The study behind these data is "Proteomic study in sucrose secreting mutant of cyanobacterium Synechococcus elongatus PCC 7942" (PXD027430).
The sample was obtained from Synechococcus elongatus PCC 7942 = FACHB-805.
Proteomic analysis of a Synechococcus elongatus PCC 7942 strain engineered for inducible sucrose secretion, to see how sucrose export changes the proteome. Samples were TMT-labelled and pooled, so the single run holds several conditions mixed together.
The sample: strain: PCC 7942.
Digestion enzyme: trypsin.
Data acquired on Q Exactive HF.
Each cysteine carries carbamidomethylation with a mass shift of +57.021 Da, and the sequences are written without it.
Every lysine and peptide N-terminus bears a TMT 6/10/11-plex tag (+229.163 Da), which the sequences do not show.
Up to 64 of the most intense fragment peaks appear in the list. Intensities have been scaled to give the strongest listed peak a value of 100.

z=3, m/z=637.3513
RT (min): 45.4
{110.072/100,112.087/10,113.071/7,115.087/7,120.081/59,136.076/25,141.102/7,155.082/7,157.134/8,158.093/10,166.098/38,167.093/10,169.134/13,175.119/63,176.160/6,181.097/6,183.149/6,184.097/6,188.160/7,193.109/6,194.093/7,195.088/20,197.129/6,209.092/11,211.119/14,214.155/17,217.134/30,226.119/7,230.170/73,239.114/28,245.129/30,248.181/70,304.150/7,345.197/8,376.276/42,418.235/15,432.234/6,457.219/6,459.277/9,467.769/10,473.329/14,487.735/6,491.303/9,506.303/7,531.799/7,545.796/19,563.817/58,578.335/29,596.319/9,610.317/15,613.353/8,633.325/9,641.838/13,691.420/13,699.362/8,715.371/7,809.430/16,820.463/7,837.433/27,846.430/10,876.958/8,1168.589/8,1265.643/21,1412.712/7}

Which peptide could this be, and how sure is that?
DRQSFVQELSDK (prob. 0.99)

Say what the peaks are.
m/z 376.276: y1
m/z 491.303: y2
m/z 578.335: y3
m/z 691.420: y4
m/z 820.463: y5
m/z 345.197: b1
m/z 432.234: b5(2+)
m/z 545.796: b7(2+)
m/z 610.317: b8(2+)
m/z 699.362: b4-17
m/z 846.430: b5-17
m/z 112.087: imm R-17
m/z 120.081: imm F
m/z 230.170: intact tag

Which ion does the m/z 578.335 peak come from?
The peak at m/z 578.335 is y3: the last 3 residues (SDK), charge 1+.